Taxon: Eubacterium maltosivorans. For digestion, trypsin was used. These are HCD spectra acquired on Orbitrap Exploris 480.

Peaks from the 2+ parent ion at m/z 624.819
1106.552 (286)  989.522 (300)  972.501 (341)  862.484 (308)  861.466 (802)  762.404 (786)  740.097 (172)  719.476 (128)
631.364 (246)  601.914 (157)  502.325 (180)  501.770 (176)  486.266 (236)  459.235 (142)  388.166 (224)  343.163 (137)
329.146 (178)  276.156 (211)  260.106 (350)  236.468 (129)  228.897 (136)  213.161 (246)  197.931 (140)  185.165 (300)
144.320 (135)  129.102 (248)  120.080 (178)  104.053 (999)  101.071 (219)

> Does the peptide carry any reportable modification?
Nope.

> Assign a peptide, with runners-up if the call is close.
AGMQVMELLEK
ID confidence: 0.99

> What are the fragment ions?
ion	m/z
a2	101.071
imm(M)	104.053
y1-H2O	129.102
b3	260.106
y2	276.156
b4	388.166
y8-H2O 2+	486.266
y4	502.325
y5	631.364
y6	762.404
y7	861.466
y8-NH3	972.501
y8	989.522

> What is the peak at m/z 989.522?
m/z 989.522 corresponds to y8, i.e. the last 8 residues (QVMELLEK), charge 1+.

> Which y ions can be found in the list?
y2, y4, y5, y6, y7 and y8.